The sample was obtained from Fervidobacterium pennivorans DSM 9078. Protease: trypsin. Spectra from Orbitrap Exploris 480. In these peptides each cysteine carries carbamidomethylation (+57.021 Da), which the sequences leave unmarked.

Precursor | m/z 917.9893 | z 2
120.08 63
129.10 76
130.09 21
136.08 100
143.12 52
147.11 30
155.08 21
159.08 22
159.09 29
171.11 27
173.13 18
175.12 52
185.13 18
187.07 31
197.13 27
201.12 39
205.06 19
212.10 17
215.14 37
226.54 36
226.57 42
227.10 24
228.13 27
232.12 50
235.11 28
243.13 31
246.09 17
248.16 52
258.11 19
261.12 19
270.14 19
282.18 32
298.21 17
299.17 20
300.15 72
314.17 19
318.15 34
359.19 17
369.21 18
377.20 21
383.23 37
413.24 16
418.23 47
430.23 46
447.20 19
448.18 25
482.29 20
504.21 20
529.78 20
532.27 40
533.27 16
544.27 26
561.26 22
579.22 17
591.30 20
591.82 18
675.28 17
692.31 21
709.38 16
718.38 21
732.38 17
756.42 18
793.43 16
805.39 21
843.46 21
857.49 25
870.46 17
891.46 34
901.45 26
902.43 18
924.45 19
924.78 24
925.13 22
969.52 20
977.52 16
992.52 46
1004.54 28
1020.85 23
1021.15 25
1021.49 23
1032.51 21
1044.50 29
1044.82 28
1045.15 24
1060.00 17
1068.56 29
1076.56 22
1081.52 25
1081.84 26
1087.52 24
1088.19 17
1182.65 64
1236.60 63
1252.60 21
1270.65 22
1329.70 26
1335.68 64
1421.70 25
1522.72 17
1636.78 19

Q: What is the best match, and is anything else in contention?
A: LSVTVVGFNWSINPSSK
Match confidence: high
Lower-ranked matches: none close

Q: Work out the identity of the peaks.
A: 129.10: y1-H2O | 1335.68: y12 | 1236.60: y11 | 120.08: imm(F) | 418.23: y4 | 532.27: y5 | 201.12: b2 | 383.23: b4-H2O | 282.18: b3-H2O | 147.11: y1 | 159.09: imm(W) | 901.45: y8-NH3 | 1032.51: y9 | 130.09: y1-NH3 | 482.29: b5-H2O | 173.13: a2 | 732.38: y7

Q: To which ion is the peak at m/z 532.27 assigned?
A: The ion at m/z 532.27 is y5, corresponding to the last 5 residues (NPSSK), charge 1+.

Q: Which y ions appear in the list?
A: y1, y4, y5, y7, y9, y11 and y12.

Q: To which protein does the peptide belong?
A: ABC-type dipeptide transport system, periplasmic component (Ferpe_0761, H9UBI5), residues 335 to 351.